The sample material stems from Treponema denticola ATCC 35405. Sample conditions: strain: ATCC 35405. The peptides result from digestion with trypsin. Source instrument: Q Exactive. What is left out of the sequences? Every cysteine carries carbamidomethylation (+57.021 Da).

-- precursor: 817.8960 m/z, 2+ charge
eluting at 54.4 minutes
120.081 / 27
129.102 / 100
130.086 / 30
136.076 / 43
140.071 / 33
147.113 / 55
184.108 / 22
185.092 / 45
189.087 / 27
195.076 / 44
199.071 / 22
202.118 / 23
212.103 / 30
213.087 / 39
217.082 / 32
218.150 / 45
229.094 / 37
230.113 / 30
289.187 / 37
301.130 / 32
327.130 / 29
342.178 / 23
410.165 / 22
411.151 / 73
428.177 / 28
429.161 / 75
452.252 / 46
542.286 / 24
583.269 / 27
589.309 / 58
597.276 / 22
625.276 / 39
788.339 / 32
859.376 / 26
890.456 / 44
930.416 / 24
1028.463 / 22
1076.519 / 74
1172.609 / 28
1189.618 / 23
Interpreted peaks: 129.102 = y1-H2O, 130.086 = y1-NH3, 136.076 = imm Y, 147.113 = y1, 189.087 = TD-CO internal, 199.071 = TD-H2O internal, 202.118 = a2, 212.103 = b2-H2O, 213.087 = b2-NH3, 217.082 = TD internal, 218.150 = y2, 230.113 = b2, 289.187 = y3, 301.130 = HY internal, 327.130 = b3-H2O, 428.177 = b4-H2O, 429.161 = b4-NH3, 452.252 = y4, 583.269 = b11-H2O++, 589.309 = y5, 890.456 = y8, 1028.463 = b10-H2O, 1076.519 = y10
Call: QTDTLGEGMLHYAAK [0.99]
PTMs: none | Elemental formula: C70H111N19O24S | Theoretical neutral mass: 1633.7770 Da | Precursor error: +0.3 ppm | Backbone bonds with an ion: 8 of 14 | Source protein: Ankyrin repeat protein (TDE_2693, Q73J83) | Position in protein: 872-886 | Organism: Treponema denticola | Observed mass: 1633.777 Da | Residues whose order the peaks leave open: Q1-T2, D3-L5, G6-E7, G8-L10